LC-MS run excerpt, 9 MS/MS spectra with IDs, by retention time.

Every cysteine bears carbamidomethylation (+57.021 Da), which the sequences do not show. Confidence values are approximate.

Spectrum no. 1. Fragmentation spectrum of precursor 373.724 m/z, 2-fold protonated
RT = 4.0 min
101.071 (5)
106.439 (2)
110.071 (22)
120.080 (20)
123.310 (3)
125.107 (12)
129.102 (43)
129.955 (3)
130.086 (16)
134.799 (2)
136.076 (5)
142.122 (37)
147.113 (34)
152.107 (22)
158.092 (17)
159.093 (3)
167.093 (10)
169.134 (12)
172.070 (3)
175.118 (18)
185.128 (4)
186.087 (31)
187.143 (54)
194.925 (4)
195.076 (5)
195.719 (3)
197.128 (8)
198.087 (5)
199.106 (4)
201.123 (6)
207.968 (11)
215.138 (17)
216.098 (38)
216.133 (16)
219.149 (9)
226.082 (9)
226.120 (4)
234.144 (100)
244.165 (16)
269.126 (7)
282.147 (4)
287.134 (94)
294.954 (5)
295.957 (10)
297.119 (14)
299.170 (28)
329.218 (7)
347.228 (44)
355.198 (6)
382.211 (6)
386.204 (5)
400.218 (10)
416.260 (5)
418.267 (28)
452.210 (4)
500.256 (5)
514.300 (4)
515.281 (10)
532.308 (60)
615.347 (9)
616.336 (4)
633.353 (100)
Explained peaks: y1 +K = 147.113 | y2 +S = 234.144 | y3 +L = 347.228 | y4 +A = 418.267 | y5 +N = 532.308 | y6 +T = 633.353 | b2 +LT = 215.138 | b4 +NA = 400.218 | y1-H2O = 129.102 | y1-NH3 = 130.086 | y2-H2O = 216.133 | y3-H2O = 329.218 | y4-NH3++ = 201.123 | y5-H2O = 514.300 | y5-NH3 = 515.281 | y6-H2O = 615.347 | b2-H2O = 197.128 | b4-H2O = 382.211 | a2 = 187.143 | int NA-CO = 158.092 | int AL = 185.128 | int NA = 186.087 | int TN-H2O = 198.087 | int TN = 216.098 | int TNA-H2O = 269.126 | int TNA = 287.134 | int NAL = 299.170 | int NALS = 386.204
Leading candidate: LTNALSK - 99%
Cleavages seen: 6 of 6
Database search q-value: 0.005

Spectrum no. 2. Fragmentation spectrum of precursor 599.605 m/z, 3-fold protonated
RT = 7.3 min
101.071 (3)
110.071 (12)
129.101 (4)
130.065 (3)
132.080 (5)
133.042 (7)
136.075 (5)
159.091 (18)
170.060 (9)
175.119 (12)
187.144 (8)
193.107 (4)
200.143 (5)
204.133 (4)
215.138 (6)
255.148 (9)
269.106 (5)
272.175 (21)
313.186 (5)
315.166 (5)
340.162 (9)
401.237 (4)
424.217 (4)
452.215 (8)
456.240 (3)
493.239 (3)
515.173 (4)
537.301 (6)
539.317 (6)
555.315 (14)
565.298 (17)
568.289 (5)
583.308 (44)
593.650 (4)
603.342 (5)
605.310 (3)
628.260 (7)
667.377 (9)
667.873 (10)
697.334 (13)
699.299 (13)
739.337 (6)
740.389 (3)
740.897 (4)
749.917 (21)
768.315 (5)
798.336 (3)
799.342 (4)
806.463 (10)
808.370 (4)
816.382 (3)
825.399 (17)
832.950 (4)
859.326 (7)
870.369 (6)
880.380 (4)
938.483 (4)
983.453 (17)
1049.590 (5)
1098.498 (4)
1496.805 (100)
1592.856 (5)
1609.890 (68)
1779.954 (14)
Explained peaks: y1 +R = 175.119 | y4 +QQH = 568.289 | y5 +E = 697.334 | y6 +Q = 825.399 | y7 +L = 938.483 | y8 +C = 1098.498 | b2 +HM = 269.106 | b4 +MD = 515.173 | b5 +L = 628.260 | b6 +A = 699.299 | b7 +C = 859.326 | y5-H2O++ = 340.162 | y6-NH3 = 808.370 | imm(Q) = 101.071 | imm(H) = 110.071 | imm(C(cam)) = 133.042
Leading candidate: HMMDLACLQEQQHR - 99%
Cleavages seen: 9 of 13
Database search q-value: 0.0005

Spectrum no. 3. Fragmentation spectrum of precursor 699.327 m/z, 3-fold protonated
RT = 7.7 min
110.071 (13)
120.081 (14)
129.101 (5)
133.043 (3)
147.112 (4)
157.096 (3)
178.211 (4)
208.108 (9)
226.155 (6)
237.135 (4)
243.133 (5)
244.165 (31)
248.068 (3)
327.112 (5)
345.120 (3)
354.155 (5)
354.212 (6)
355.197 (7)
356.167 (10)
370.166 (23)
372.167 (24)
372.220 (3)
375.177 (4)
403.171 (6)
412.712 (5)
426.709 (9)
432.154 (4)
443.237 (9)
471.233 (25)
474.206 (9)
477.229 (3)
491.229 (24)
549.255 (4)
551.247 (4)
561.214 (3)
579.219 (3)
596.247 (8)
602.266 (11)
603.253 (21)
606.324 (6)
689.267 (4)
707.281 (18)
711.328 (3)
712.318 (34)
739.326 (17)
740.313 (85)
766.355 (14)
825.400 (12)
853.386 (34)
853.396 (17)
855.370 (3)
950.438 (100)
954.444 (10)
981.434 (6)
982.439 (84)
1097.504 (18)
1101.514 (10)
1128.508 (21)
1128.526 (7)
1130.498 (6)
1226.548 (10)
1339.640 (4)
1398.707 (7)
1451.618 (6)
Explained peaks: y1 +K = 147.112 | y2 +P = 244.165 | y3 +Q = 372.220 | y5 +SF = 606.324 | y6 +C = 766.355 | y7 +S = 853.386 | y8 +P = 950.438 | y9 +F = 1097.504 | y9++ = 549.255 | y10 +E = 1226.548 | y11 +L = 1339.640 | b5 = 491.229 | y1-H2O = 129.101 | y2-H2O = 226.155 | y3-H2O = 354.212 | y3-NH3 = 355.197 | b2-H2O = 208.108 | b4-NH3 = 403.171 | b5-NH3 = 474.206 | b6-H2O = 602.266 | b6-NH3 = 603.253 | b7-H2O = 739.326 | b7-NH3 = 740.313 | b7-H2O++ = 370.166 | b8-NH3 = 853.396 | b8-H2O++ = 426.709 | b9-NH3 = 982.439 | b10-H2O = 1128.526 | int LE = 243.133 | int SC = 248.068 | int PSC-H2O = 327.112 | int PSC = 345.120 | int PSCS = 432.154 | int PSCSF = 579.219 | int PSCSFQ = 707.281 | imm(H) = 110.071 | imm(F) = 120.081 | imm(C(cam)) = 133.043
Leading candidate: QPGHAEHLEFPSCSFQPK - 99%
Cleavages seen: 11 of 17
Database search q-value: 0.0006

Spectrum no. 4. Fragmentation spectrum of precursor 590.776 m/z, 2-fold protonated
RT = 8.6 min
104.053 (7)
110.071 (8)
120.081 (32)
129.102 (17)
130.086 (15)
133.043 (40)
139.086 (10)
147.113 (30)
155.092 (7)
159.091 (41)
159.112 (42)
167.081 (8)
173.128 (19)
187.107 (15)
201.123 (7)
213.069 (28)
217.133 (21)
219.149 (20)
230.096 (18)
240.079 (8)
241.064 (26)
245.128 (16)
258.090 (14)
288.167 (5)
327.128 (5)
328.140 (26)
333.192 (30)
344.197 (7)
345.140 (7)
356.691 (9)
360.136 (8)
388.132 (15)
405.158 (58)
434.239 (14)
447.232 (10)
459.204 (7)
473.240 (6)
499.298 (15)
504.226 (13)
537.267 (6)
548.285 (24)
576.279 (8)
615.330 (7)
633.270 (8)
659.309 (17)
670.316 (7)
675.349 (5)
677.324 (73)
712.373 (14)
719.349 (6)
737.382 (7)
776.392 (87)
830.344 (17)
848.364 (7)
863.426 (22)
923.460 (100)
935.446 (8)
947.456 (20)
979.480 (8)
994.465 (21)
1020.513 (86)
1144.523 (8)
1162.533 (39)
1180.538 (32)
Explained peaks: y1 +K = 147.113 | y2 +W = 333.192 | y3 +T = 434.239 | y4 +N = 548.285 | y5 +E = 677.324 | y6 +V = 776.392 | y7 +F = 923.460 | y8 +P = 1020.513 | b2 +CP = 258.090 | b3 +F = 405.158 | b4 +V = 504.226 | b5 +E = 633.270 | b7 +NT = 848.364 | y1-H2O = 129.102 | y1-NH3 = 130.086 | y5-H2O = 659.309 | b2-H2O = 240.079 | b7-H2O = 830.344 | a1 = 133.043 | a2 = 230.096 | p = 1180.538 | int PF-CO = 217.133 | int PF = 245.128 | int ENT-H2O = 327.128 | int PFV = 344.197 | int ENT = 345.140 | int PFVE = 473.240 | imm(F) = 120.081 | imm(W) = 159.091
Leading candidate: CPFVENTWK - 99%
Cleavages seen: 8 of 8
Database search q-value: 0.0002

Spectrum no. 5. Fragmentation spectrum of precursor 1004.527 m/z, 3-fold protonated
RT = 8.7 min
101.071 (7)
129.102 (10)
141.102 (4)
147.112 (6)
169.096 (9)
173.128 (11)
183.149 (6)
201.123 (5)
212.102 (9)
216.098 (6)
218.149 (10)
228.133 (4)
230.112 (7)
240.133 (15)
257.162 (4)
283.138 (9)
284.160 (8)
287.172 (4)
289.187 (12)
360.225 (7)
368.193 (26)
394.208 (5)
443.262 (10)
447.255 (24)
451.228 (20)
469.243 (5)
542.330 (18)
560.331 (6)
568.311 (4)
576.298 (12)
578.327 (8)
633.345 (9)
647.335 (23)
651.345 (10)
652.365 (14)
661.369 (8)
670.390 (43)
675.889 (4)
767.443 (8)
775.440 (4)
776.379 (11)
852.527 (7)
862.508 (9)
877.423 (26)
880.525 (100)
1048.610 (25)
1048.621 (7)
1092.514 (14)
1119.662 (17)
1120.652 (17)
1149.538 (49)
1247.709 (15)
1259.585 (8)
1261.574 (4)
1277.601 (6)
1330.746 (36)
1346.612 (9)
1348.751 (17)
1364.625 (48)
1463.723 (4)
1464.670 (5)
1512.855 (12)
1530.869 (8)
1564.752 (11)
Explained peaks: y1 +K = 147.112 | y2 +A = 218.149 | y3 +A = 289.187 | y4 +A = 360.225 | y5 +S = 447.255 | y6 +E = 576.298 | y7 +A = 647.335 | y8 +E = 776.379 | y9 +T = 877.423 | y11 +SQ = 1092.514 | y12 +G = 1149.538 | y13 +Q = 1277.601 | y14 +S = 1364.625 | y16 +TV = 1564.752 | b3 +KGT = 287.172 | b5 +GV = 443.262 | b6 +V = 542.330 | b7 +Q = 670.390 | b8 +P = 767.443 | b9 +L = 880.525 | b11 +PA = 1048.610 | b12 +A = 1119.662 | b12++ = 560.331 | b13 +Q = 1247.709 | b14 +T = 1348.751 | y1-H2O = 129.102 | y2-NH3 = 201.123 | y13-H2O = 1259.585 | y14-H2O = 1346.612 | b2-NH3 = 169.096 | b9-H2O = 862.508 | b14-H2O = 1330.746 | b16-H2O = 1530.869 | a9 = 852.527 | int QT-H2O = 212.102 | int SQ = 216.098 | int VQ = 228.133 | int QT = 230.112 | int PAA = 240.133 | int PAAQ = 368.193 | int PAAQT = 469.243 | int PAAQTV = 568.311 | int PLPAAQ = 578.327 | imm(Q) = 101.071
Leading candidate: KGTGVVQPLPAAQTVTVSQGSQTEAESAAAK - 99%
Cleavages seen: 24 of 30
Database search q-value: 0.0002

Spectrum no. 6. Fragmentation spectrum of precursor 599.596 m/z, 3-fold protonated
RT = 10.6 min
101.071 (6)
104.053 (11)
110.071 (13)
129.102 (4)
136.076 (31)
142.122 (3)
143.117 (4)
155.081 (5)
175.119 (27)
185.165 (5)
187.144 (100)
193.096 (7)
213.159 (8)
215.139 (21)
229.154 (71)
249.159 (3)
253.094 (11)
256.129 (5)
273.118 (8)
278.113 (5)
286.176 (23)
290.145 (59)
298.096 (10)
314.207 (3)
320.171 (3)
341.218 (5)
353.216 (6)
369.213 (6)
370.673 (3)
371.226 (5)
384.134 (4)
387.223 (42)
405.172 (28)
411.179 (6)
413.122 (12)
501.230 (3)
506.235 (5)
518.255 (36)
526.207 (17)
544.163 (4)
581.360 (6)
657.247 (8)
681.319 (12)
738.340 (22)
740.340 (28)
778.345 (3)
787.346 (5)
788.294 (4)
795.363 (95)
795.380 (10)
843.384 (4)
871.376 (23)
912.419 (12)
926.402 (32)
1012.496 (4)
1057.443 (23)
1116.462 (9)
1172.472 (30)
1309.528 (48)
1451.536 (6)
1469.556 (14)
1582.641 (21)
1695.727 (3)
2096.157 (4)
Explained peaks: y1 +R = 175.119 | y2 +D = 290.145 | y3 +D = 405.172 | y4 +L = 518.255 | y5 +Y = 681.319 | y6 +G = 738.340 | y7 +G = 795.363 | y8 +M = 926.402 | y9 +M = 1057.443 | y10 +D = 1172.472 | y11 +H = 1309.528 | y12 +C = 1469.556 | y13 +L = 1582.641 | y14 +L = 1695.727 | b2 +TL = 215.139 | b6 = 740.340 | b6++ = 370.673 | b7 +M = 871.376 | b10 +MGG = 1116.462 | y2-NH3 = 273.118 | y4-NH3 = 501.230 | y12-H2O = 1451.536 | a2 = 187.144 | a7 = 843.384 | int HD = 253.094 | int GGY = 278.113 | int CH = 298.096 | int HDM = 384.134 | int LCH = 411.179 | int CHD = 413.122 | int LCHD = 526.207 | int CHDM = 544.163 | imm(M) = 104.053 | imm(H) = 110.071 | imm(Y) = 136.076
Leading candidate: TLLCHDMMGGYLDDR - 99%
Cleavages seen: 14 of 14
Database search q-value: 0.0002

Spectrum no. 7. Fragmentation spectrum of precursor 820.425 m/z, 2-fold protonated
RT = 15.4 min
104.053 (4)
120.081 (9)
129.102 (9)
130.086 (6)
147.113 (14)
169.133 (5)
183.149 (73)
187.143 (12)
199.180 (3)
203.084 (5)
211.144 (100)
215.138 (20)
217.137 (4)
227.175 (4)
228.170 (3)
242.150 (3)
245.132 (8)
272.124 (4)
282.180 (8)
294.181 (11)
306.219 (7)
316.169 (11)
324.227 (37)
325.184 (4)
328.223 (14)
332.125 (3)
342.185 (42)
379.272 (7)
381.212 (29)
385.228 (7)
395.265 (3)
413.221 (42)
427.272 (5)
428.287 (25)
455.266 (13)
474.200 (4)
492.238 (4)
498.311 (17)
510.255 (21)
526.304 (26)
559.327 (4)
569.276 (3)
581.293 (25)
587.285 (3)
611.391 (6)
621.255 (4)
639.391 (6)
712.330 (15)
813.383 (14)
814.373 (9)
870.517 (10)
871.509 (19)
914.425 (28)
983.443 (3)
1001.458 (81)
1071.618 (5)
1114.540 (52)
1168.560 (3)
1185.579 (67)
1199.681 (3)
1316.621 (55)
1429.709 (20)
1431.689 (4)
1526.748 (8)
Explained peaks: y1 +K = 147.113 | y2 +F = 294.181 | y3 +S = 381.212 | y4 +E = 510.255 | y5 +A = 581.293 | y6 +M = 712.330 | y7 +T = 813.383 | y8 +T = 914.425 | y9 +S = 1001.458 | y10 +L = 1114.540 | y11 +A = 1185.579 | y12 +M = 1316.621 | y13 +L = 1429.709 | y14 +P = 1526.748 | b2 +LP = 211.144 | b3 +L = 324.227 | b4 +M = 455.266 | b5 +A = 526.304 | b6 +L = 639.391 | y1-H2O = 129.102 | y1-NH3 = 130.086 | y4-H2O = 492.238 | y9-H2O = 983.443 | y11-NH3 = 1168.560 | b3-H2O = 306.219 | a2 = 183.149 | a4 = 427.272 | a5 = 498.311 | a6 = 611.391 | int MA = 203.084 | int LM-CO = 217.137 | int LM = 245.132 | int LMA = 316.169 | int MAE = 332.125 | int PLM = 342.185 | int PLMA = 413.221 | imm(M) = 104.053 | imm(F) = 120.081
Leading candidate: LPLMALSTTMAESFK - 99%
Cleavages seen: 14 of 14
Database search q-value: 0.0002

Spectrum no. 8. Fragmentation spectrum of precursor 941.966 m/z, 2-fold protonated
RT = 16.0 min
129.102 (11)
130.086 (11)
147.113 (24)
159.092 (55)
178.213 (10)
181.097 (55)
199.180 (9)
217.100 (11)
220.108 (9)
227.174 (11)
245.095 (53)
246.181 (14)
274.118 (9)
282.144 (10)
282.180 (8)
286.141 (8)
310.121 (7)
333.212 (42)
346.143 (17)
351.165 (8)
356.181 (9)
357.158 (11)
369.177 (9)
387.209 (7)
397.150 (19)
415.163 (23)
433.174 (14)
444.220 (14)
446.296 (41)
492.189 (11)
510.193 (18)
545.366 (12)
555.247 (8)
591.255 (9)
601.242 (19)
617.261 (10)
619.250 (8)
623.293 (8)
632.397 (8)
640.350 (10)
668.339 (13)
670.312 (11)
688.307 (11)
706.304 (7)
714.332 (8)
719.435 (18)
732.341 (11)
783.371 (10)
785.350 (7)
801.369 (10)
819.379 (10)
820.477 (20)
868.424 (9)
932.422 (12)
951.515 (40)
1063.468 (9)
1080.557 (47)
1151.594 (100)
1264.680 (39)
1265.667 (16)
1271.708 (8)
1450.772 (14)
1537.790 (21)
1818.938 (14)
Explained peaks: y1 +K = 147.113 | y2 +V = 246.181 | y3 +S = 333.212 | y4 +I = 446.296 | y5 +V = 545.366 | y6 +S = 632.397 | y7 +S = 719.435 | y8 +T = 820.477 | y9 +M = 951.515 | y10 +E = 1080.557 | y11 +A = 1151.594 | y12 +L = 1264.680 | y13 +W = 1450.772 | y14 +S = 1537.790 | b2 +M(ox)P = 245.095 | b3 +T = 346.143 | b4 +S = 433.174 | b5 +W = 619.250 | b6 +L = 732.341 | b8 +AE = 932.422 | b9 +M = 1063.468 | y1-H2O = 129.102 | y1-NH3 = 130.086 | b2-CH4SO = 181.097 | b3-CH4SO = 282.144 | b4-CH4SO = 369.177 | b4-H2O = 415.163 | b5-H2O = 601.242 | b6-CH4SO = 668.339 | b6-H2O = 714.332 | b8-CH4SO = 868.424 | a2 = 217.100 | a5 = 591.255 | int SW = 274.118 | int PTS = 286.141 | imm(W) = 159.092
Leading candidate: M(ox)PTSWLAEMTSSVISVK - 99%
Cleavages seen: 15 of 16
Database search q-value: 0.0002

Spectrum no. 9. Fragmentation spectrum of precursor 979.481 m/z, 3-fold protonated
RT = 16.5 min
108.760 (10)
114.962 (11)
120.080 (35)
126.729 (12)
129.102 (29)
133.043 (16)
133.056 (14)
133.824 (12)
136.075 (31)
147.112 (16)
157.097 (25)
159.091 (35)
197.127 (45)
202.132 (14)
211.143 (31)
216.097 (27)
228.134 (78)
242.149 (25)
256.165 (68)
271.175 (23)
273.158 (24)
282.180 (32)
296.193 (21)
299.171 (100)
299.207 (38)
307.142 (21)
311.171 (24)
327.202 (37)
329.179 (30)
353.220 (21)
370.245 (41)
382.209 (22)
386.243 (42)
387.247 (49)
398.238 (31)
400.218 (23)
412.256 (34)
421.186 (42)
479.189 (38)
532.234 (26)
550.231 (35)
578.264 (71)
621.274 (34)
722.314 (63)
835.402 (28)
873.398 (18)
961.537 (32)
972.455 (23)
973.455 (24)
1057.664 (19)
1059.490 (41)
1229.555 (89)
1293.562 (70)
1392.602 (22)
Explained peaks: y1 +K = 147.112 | y2 +C = 307.142 | y3 +N = 421.186 | y4 +E = 550.231 | y5 +A = 621.274 | y6 +T = 722.314 | y7 +I = 835.402 | y8 +H = 972.455 | y9 +S = 1059.490 | y11 +SM(ox) = 1293.562 | y12 +V = 1392.602 | b2 +VG = 157.097 | b3 +V = 256.165 | b4 +A = 327.202 | b5 +A = 398.238 | y11-CH4SO = 1229.555 | a2 = 129.102 | a4 = 299.207 | a5 = 370.245 | int GVA = 228.134 | int VAA = 242.149 | int ALN = 299.171 | int LNT-H2O = 311.171 | int LNT = 329.179 | int ALNT = 400.218 | int YIDW = 578.264 | imm(C(cam)) = 133.043 | imm(Y) = 136.075 | imm(W) = 159.091 | y8 13C = 973.455
Leading candidate: VGVAALNTLAGYIDWVSM(ox)SHITAENCK - 99%
Cleavages seen: 15 of 26
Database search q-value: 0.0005

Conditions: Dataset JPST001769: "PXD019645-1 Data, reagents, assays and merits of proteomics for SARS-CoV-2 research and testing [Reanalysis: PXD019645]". The protease here was trypsin. Recorded on Orbitrap Fusion Lumos.